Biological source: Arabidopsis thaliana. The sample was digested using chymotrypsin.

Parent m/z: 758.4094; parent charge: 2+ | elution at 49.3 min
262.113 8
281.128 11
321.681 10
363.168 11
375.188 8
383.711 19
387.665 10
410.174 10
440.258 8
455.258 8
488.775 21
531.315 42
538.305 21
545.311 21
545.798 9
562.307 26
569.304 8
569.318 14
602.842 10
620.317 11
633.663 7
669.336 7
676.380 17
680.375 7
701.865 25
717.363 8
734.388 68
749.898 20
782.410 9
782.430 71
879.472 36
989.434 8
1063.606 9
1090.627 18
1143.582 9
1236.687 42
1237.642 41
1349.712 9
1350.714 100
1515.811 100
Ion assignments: {"734.388": "y6", "701.865": "y12 2+", "538.305": "b5", "782.430": "b7", "879.472": "b8", "488.775": "b9 2+", "545.311": "b10 2+", "1236.687": "b11", "1350.714": "b12", "410.174": "y3-NH3", "620.317": "y5-NH3", "717.363": "y6-NH3", "749.898": "parent-NH3 2+", "1515.811": "parent", "569.304": "internal PPLFN"}
Assignment: LPNGRPFPPLFNF
Assignment confidence: 0.99
Alternatives: -
Chemical formula: C75H106N18O16; Precursor error: +0.5 ppm; Explained intensity: 63%; Bond coverage: 8 of 12; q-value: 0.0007; Specificity: one end was not made by the enzyme; Stretches of unproven order: P2-R5, P6-F7